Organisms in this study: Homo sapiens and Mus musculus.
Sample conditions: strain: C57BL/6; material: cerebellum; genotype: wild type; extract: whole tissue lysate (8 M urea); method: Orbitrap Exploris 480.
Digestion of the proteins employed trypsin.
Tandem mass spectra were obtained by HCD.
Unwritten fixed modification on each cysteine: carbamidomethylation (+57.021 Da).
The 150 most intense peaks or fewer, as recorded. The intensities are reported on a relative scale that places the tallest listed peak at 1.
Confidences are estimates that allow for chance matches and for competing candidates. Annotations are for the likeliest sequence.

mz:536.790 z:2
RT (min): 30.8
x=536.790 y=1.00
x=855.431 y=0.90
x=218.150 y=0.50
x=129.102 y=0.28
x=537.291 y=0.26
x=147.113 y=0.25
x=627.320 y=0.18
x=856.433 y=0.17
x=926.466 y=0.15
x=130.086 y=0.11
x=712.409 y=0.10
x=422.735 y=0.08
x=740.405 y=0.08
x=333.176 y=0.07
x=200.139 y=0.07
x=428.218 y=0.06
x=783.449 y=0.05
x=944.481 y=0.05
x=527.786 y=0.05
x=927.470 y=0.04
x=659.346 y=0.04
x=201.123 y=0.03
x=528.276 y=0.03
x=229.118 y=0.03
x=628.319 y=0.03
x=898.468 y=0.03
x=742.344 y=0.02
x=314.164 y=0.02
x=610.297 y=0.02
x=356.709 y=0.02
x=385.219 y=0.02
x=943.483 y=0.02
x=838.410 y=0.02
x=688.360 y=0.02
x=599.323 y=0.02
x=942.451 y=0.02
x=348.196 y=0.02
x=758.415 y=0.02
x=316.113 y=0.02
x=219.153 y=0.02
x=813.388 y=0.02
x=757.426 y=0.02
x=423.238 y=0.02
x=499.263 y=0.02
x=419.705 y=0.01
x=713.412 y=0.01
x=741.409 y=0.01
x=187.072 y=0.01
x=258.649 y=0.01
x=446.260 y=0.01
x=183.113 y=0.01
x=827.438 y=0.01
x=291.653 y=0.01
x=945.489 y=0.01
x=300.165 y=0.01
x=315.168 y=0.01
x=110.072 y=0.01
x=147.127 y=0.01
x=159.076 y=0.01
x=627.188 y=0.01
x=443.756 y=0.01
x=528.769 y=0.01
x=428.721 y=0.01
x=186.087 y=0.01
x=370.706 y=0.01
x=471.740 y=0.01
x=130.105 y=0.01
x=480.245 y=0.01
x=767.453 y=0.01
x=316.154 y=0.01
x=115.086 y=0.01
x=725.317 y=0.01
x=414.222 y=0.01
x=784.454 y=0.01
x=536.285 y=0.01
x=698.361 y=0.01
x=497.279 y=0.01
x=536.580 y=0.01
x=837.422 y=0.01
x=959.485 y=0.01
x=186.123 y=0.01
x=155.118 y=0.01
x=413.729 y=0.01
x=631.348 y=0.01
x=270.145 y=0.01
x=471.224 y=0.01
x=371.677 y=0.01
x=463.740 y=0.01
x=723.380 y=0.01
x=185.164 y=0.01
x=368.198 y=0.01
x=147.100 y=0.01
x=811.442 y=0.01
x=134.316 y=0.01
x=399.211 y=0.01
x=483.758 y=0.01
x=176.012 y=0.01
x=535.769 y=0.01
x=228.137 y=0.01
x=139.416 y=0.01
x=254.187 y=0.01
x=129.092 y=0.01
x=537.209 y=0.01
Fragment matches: prec²⁺ 536.790 | b8 855.431 | y2 218.150 | y1-H2O 129.102 | prec²⁺ isotope 537.291 | y1 147.113 | b6 627.320 | b8 isotope 856.433 | b9 926.466 | y1-NH3 130.086 | a7 712.409 | y8²⁺ 422.735 | b7 740.405 | y3 333.176 | y2-H2O 200.139 | b8²⁺ 428.218 | prec-H2O²⁺ 527.786 | b9 isotope 927.470 | a2 201.123 | prec-NH3²⁺ 528.276 | b2 229.118 | b6 isotope 628.319 | a9 898.468 | b6²⁺ 314.164 | b6-NH3 610.297 | b3 385.219 | b8-NH3 838.410 | y7 688.360 | a6 599.323 | y2 isotope 219.153 | y8²⁺ isotope 423.238 | b5 499.263 | b8-NH3²⁺ 419.705 | a7 isotope 713.412 | b7 isotope 741.409 | int(DA) 187.072 | y4 446.260 | y8-NH3 827.438 | y3-H2O 315.168 | int(DA-CO) 159.076 | b8²⁺ isotope 428.721 | int(GQ) 186.087 | b7²⁺ 370.706 | y9-NH3²⁺ 471.740 | y1-H2O isotope 130.105 | y9²⁺ 480.245 | y3-NH3 316.154 | y8-NH3²⁺ 414.222 | b8-H2O 837.422 | y9 959.485 | y8-H2O²⁺ 413.729 | b9²⁺ 463.740 | b7-NH3 723.380 | int(RGGQ) 399.211
Candidates, best first:
#1 LDRGGQIDAK 0.99
Elemental formula: C44H77N15O16; Monoisotopic mass: 1071.5673 Da; Share of listed intensity explained: 89%; Bonds covered: 8 of 9; Observed mass: 1071.565 Da; Specificity: one end was not made by the enzyme